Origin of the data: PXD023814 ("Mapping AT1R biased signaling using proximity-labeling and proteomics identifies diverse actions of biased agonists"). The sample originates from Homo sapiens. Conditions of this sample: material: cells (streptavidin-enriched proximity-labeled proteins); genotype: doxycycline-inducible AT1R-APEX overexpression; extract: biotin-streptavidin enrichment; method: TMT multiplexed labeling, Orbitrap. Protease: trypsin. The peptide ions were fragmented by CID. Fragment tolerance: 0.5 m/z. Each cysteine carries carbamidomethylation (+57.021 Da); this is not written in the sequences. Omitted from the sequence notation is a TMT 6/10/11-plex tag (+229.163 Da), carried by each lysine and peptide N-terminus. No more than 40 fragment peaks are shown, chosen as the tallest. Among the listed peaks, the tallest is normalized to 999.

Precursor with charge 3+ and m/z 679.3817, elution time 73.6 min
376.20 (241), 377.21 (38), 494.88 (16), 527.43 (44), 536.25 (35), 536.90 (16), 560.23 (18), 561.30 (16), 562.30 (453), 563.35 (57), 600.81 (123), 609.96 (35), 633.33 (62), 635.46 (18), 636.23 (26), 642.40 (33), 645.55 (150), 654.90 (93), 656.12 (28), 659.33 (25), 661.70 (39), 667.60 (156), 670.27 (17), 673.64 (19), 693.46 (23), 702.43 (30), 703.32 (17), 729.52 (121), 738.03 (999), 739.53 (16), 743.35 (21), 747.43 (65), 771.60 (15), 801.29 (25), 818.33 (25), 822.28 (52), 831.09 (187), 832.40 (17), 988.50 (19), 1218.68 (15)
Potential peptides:
- WLLTSGTTEANAWK [very high]
Mods: only the fixed ones
Theoretical neutral mass: 2035.1144 Da
Explained intensity: 77%
Backbone bonds with an ion: 8 of 13
Protein match: Streptavidin (P22629)
Position in protein: 132-145
Precursor neutral mass: 2035.123 Da
Termini: one end was not made by the enzyme
Residues the ladder does not order: W1-L3, S5-T7, T8-E9
Ions assigned: 376.20 [y1], 377.21 [y1 iso1], 536.25 [b8-H2O 2+], 562.30 [y2], 563.35 [y2 iso1], 600.81 [b9-H2O 2+], 609.96 [b9 2+], 633.33 [y3], 636.23 [b10-H2O 2+], 642.40 [b3], 645.55 [b10 2+], 693.46 [b11-H2O 2+], 702.43 [b11 2+], 738.03 [b12 2+], 743.35 [b4], 747.43 [y4], 818.33 [y5], 831.09 [b13 2+], 988.50 [b7], 1218.68 [b9]